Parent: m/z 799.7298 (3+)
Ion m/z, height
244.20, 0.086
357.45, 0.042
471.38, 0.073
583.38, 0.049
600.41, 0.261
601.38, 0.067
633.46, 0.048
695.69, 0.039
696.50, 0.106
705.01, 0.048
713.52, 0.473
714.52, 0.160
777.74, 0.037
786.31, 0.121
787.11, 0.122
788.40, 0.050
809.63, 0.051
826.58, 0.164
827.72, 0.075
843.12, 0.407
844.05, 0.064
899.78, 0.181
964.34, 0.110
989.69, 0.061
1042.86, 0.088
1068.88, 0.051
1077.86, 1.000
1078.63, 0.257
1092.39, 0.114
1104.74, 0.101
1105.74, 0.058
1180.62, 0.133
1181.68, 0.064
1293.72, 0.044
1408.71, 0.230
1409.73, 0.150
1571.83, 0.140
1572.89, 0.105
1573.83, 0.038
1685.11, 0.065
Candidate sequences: {"LTVGDFTTDDDIDYILENLPK": 0.99}
Modifications: none
Formula: C107H165N23O39
Theoretical neutral mass: 2396.1635 Da
Mass error: +1.7 ppm
Intensity explained: 87%
Bond coverage: 11 of 20
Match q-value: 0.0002
Protein: Cysteine desulfurase IscS (iscS2, Q18BE4)
Location: 355-375
Precursor neutral mass: 2396.168 Da
Order not fixed by the main ion series: L1-T2, G4-F6, T7-D11, N18-L19, P20-K21
Fragment matches: 244.20 y2; 471.38 y4; 583.38 y5-NH3; 600.41 y5; 601.38 y5 M+1; 633.46 b6; 696.50 y6-NH3; 705.01 b13^2; 713.52 y6; 714.52 y6 M+1; 786.31 b14^2; 809.63 y7-NH3; 826.58 y7; 827.72 y7 M+1; 843.12 b15^2; 899.78 b16^2; 964.34 b17^2; 989.69 y8; 1042.86 y18^2; 1068.88 b19-H2O^2; 1077.86 b19^2; 1092.39 y19^2; 1104.74 y9; 1105.74 y9 M+1; 1180.62 b11; 1181.68 b11 M+1; 1293.72 b12; 1408.71 b13; 1409.73 b13 M+1; 1571.83 b14; 1572.89 b14 M+1

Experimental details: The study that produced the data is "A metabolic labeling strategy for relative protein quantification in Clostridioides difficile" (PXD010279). Sample: Clostridioides difficile 630. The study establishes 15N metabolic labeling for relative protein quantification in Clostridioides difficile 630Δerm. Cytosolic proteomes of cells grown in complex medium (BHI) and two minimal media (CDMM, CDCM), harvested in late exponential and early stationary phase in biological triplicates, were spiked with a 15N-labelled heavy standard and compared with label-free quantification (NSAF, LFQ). Sample conditions: strain: 630Δerm; material: cells; extract: cytosolic protein fraction; medium: brain heart infusion (BHI) complex medium; time: late exponential phase; internal standard: 15N-labelled cells grown on 15N-CDCM. The proteins were cleaved with trypsin. Precursors were fragmented using CID; instrument: LTQ Orbitrap Velos. MS2 resolution: low (0.5 m/z tolerance).